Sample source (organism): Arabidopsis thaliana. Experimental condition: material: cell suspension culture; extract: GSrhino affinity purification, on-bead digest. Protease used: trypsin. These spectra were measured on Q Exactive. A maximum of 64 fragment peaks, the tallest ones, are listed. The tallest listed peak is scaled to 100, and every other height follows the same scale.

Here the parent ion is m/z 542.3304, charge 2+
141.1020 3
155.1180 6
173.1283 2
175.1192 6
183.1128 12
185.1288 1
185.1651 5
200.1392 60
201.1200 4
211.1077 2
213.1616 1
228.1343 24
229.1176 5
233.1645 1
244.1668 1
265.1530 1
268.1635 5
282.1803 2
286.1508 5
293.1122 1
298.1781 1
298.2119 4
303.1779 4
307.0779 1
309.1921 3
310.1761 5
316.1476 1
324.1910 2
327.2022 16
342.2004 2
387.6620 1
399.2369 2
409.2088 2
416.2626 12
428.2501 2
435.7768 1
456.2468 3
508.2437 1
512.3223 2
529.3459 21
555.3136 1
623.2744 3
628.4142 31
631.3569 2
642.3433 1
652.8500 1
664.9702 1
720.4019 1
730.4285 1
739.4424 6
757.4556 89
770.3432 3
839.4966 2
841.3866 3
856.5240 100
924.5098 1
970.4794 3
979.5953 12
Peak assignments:
175.12	y1
303.18	y2
416.26	y3
529.35	y4
628.41	y5
757.46	y6
856.52	y7
228.13	b2
327.20	b3
456.25	b4
555.31	b5
286.15	y2-NH3
399.24	y3-NH3
512.32	y4-NH3
739.44	y6-H2O
839.50	y7-NH3
211.11	b2-NH3
309.19	b3-H2O
310.18	b3-NH3
200.14	a2
428.25	a4
185.17	internal LV-CO
213.16	internal LV
229.12	internal VE
324.19	internal LVE-H2O
342.20	internal LVE
Peptide matches:
1) NLVEVLLQR (0.99)
Formula: C48H86N14O14
Monoisotopic mass: 1082.6448 Da
Mass error: +1.3 ppm
Share of listed intensity explained: 83%
Cleavages seen: 7 of 8
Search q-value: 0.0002
Observed mass: 1082.646 Da
Residues whose order the peaks leave open: N1-L2